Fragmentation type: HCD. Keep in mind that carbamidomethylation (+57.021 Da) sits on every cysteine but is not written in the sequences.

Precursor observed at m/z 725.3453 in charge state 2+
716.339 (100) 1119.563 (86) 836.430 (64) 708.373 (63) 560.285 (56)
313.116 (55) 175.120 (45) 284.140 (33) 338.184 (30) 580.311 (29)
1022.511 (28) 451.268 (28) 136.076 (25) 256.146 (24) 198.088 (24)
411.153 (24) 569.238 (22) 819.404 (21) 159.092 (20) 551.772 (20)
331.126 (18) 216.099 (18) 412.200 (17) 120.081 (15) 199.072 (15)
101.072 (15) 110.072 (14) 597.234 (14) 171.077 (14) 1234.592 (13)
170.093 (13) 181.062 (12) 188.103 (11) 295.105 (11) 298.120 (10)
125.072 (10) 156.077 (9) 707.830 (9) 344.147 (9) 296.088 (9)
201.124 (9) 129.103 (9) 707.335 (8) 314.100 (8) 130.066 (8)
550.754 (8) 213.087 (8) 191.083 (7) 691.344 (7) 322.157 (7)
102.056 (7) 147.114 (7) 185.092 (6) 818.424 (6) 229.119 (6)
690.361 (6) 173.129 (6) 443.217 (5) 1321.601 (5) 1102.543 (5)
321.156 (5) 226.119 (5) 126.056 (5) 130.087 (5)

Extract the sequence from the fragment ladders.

Precursor (2+) at m/z 725.3453: neutral mass 1448.676 Da.

y series read C-terminus first; origin at water plus a proton (19.018):
y1 175.120: +156.102 = R
y2 338.184: +163.064 = Y
y3 451.268: +113.084 = L/I
y4 580.311: +129.043 = E
y5 708.373: +128.062 = Q
y6 836.430: +128.057 = Q
y7 1022.511: +186.081 = W
y8 1119.563: +97.052 = P
y9 1234.592: +115.029 = D
From the end of the y ladder to the whole peptide (MH+): 215.09 = maybe N + T, or Q + S; order not shown

We read the b series from the N-terminus, starting from a proton (1.007):
b2 216.099: +215.092 = maybe N + T, or Q + S; order not shown
b3 331.126: +115.027 = D

Sequence with mass gaps: [215.092 Da]DPWQQELYR. L is written for L/I.

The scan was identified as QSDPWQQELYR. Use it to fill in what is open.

QS weighs 215.091, for the gap of 215.092.
Calculated mass 1448.668 Da; observed 1448.676 Da.

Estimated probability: 99%
Fragment ions: {"716.339": "prec-H2O^2+", "1119.563": "y8", "836.430": "y6", "708.373": "y5", "560.285": "y8^2+", "313.116": "b3-H2O", "175.120": "y1", "284.140": "PW internal", "338.184": "y2", "580.311": "y4", "1022.511": "y7", "451.268": "y3", "136.076": "imm. Y", "256.146": "PW-CO internal", "198.088": "b2-H2O", "411.153": "b4-NH3", "819.404": "y6-NH3", "159.092": "imm. W", "551.772": "y8-NH3^2+", "331.126": "b3", "216.099": "b2", "412.200": "PWQ internal", "199.072": "b2-NH3", "101.072": "a1", "597.234": "b5-NH3", "1234.592": "y9", "188.103": "a2", "314.100": "b3-NH3", "213.087": "DP internal", "691.344": "y5-NH3", "102.056": "imm. E", "185.092": "DP-CO internal", "818.424": "y6-H2O", "690.361": "y5-H2O", "1102.543": "y8-NH3", "321.156": "y2-NH3"}